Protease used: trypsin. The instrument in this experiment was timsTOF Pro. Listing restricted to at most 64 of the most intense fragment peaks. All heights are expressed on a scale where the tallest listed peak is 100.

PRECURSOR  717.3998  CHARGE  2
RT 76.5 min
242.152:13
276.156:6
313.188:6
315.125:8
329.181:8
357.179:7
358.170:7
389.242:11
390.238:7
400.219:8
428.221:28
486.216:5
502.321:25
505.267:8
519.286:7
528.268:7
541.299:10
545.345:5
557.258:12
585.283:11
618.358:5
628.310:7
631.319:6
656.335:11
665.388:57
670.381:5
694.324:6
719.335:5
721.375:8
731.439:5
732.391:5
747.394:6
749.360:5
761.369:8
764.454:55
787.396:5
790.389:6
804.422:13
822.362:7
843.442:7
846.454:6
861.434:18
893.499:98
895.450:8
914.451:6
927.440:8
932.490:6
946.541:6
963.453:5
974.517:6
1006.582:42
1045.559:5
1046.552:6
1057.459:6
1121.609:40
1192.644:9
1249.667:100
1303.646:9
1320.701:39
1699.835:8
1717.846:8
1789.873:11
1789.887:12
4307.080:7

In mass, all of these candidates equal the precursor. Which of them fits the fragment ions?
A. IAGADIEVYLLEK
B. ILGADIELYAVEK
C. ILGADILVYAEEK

Option A. Matched b and y fragment ions: 16 for A, 2 for B and 2 for C.

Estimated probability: 0.99
Assigned peaks: 1249.667 y11, 893.499 y7, 665.388 y5, 764.454 y6, 1006.582 y8, 1121.609 y9, 1320.701 y12, 428.221 b5, 502.321 y4, 242.152 b3, 389.242 y3, 541.299 b6, 1192.644 y10, 505.267 IEVY internal, 400.219 a5, 390.238 YLL internal, 519.286 YLLE internal, 357.179 GADI internal, 914.451 b9-H2O, 276.156 y2, 313.188 b4, 1045.559 b10